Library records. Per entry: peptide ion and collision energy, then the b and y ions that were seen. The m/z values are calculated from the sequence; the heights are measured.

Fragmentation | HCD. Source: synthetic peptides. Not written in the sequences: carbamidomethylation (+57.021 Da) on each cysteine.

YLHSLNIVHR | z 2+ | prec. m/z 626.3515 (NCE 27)
<peaks>
175.119,6 = y1
277.155,3 = b2
312.178,5 = y2
411.246,5 = y3
414.214,22 = b3
488.278,100 = y8++
501.246,5 = b4
524.330,2 = y4
544.820,9 = y9++
614.330,3 = b5
638.373,12 = y5
728.373,2 = b6
751.457,11 = y6
838.489,34 = y7
841.457,2 = b7
940.525,2 = b8
975.548,11 = y8
1077.584,2 = b9
</peaks>

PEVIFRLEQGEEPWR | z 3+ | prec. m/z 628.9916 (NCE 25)
<peaks>
227.103,24 = b2
326.171,11 = b3
439.255,3 = b4
458.251,6 = y3
492.779,4 = b8++
556.809,3 = b9++
587.294,3 = y4
649.841,1 = b11++
650.326,4 = y10++
714.362,3 = b12++
723.860,23 = y11++
773.358,4 = y6
780.402,43 = y12++
829.936,100 = y13++
894.457,41 = y14++
901.416,3 = y7
</peaks>

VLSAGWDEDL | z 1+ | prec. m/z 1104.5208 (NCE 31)
<peaks>
132.102,26 = y1
213.160,100 = b2
247.129,65 = y2
300.192,72 = b3
376.171,48 = y3
428.250,64 = b5
614.330,84 = b6
677.278,66 = y5
729.357,36 = b7
858.399,48 = b8
892.368,53 = y8
</peaks>

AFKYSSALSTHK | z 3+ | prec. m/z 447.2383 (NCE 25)
<peaks>
147.113,15 = y1
219.113,11 = b2
236.629,11 = y4++
284.172,12 = y2
293.171,30 = y5++
328.690,8 = y6++
342.671,4 = b6++
347.208,1 = b3
372.206,3 = y7++
378.190,4 = b7++
385.219,15 = y3
415.722,5 = y8++
472.251,100 = y4
497.254,15 = y9++
510.271,5 = b4
561.301,56 = y10++
585.336,46 = y5
597.303,8 = b5
634.835,20 = y11++
656.373,14 = y6
684.335,16 = b6
743.405,5 = y7
755.372,46 = b7
830.437,8 = y8
868.456,3 = b8
993.500,10 = y9
</peaks>

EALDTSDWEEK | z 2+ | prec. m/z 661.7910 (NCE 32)
<peaks>
147.113,23 = y1
201.087,63 = b2
276.155,19 = y2
314.171,6 = b3
405.198,19 = y3
429.198,2 = b4
447.696,3 = y7++
530.246,3 = b5
591.277,39 = y4
706.304,28 = y5
793.336,65 = y6
894.384,75 = y7
1009.411,100 = y8
1122.495,40 = y9
1193.532,5 = y10
</peaks>

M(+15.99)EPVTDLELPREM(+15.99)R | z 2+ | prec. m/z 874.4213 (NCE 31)
<peaks>
175.119,20 = y1
277.085,13 = b2
322.154,28 = y2
374.138,3 = b3
451.197,5 = y3
473.206,7 = b4
473.742,2 = y7++
530.284,86 = y8++
574.254,3 = b5
587.798,5 = y9++
638.322,6 = y10++
689.281,13 = b6
736.382,100 = y12++
800.904,5 = y13++
802.365,5 = b7
817.435,15 = y6
931.408,8 = b8
946.477,2 = y7
1044.492,3 = b9
1059.562,15 = y8
1275.636,3 = y10
1426.688,15 = b12
1471.757,3 = y12
1573.724,2 = b13
</peaks>

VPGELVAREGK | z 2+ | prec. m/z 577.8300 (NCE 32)
<peaks>
147.113,1 = y1
197.128,4 = b2
204.134,3 = y2
254.150,1 = b3
383.193,4 = b4
451.259,1 = y8++
479.769,4 = y9++
489.278,2 = y4
496.277,4 = b5
528.296,100 = y10++
560.315,12 = y5
659.383,13 = y6
772.468,11 = y7
901.510,4 = y8
951.526,1 = b9
958.532,21 = y9
1055.584,5 = y10
</peaks>

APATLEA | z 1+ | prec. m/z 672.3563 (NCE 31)
<peaks>
169.097,46 = b2
219.098,17 = y2
240.134,46 = b3
332.182,13 = y3
341.182,100 = b4
454.266,50 = b5
583.309,56 = b6
601.319,30 = y6
</peaks>

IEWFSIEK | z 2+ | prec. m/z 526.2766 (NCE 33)
<peaks>
147.113,8 = y1
243.134,40 = b2
276.155,18 = y2
389.239,11 = y3
405.213,2 = y6++
429.213,3 = b3
476.271,40 = y4
623.340,39 = y5
663.314,4 = b5
809.419,100 = y6
938.462,47 = y7
</peaks>

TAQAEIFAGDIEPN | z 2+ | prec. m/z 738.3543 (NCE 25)
<peaks>
133.061,6 = y1
230.114,100 = y2
301.151,3 = b3
359.156,4 = y3
372.188,3 = b4
501.230,7 = b5
614.314,10 = b6
644.289,2 = y6
715.326,4 = y7
761.383,5 = b7
832.420,7 = b8
862.394,6 = y8
889.441,2 = b9
975.478,2 = y9
1004.468,7 = b10
1117.552,5 = b11
1246.595,10 = b12
</peaks>